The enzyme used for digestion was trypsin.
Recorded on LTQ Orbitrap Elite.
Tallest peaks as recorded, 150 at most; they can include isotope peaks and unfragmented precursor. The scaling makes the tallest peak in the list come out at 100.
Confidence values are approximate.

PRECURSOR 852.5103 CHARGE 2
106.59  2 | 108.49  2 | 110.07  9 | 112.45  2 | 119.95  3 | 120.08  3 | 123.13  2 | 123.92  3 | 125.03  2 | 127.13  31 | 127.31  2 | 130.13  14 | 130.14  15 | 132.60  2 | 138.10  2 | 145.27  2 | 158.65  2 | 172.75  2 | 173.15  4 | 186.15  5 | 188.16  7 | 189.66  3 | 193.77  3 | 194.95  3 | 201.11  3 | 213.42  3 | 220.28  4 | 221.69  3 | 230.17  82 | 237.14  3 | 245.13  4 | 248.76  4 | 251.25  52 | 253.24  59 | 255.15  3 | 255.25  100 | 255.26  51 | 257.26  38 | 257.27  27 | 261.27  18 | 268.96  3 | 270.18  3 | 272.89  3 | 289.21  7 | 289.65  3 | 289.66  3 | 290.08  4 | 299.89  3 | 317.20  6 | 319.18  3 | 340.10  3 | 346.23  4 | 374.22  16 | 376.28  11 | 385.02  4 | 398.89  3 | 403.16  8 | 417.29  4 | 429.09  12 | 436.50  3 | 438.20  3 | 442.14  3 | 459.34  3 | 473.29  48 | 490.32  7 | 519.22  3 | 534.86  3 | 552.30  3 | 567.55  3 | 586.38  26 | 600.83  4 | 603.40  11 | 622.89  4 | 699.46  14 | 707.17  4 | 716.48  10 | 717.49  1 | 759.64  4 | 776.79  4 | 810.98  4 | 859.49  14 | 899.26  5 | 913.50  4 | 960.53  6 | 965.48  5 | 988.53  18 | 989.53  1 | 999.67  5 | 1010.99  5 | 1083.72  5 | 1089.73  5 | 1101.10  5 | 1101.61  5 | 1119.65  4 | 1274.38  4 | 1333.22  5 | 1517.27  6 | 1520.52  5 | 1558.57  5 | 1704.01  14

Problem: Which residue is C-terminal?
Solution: Lysine, K.

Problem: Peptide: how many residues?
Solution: Length: 11 residues.

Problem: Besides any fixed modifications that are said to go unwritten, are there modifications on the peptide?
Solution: Yes (a TMT 6/10/11-plex tag on the N-terminus, carbamidomethylation on C6 and a TMT 6/10/11-plex tag on K11).

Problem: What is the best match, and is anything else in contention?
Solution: [+229.1629]-SGVILC[+57.0215]ELINK[+229.1629], 0.99

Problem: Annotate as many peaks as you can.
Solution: reporter ion at 127.13 | reporter ion at 130.13 | reporter ion at 130.14 | cleaved tag at 230.17 | int(GVI) at 270.18 | a1+ at 289.21 | b1+ at 317.20 | a2+ at 346.23 | b2+ at 374.22 | y1+ at 376.28 | int(LC[+57.0215]E) at 403.16 | b3+ at 473.29 | y2+ at 490.32 | b4+ at 586.38 | y3+ at 603.40 | b5+ at 699.46 | y4+ at 716.48 | y4+ M+1 at 717.49 | b6+ at 859.49 | b7+ at 988.53 | b7+ M+1 at 989.53 | prec+ at 1704.01

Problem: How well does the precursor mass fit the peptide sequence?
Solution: The m/z should be 852.5101 in theory, so the error is +0.2 ppm.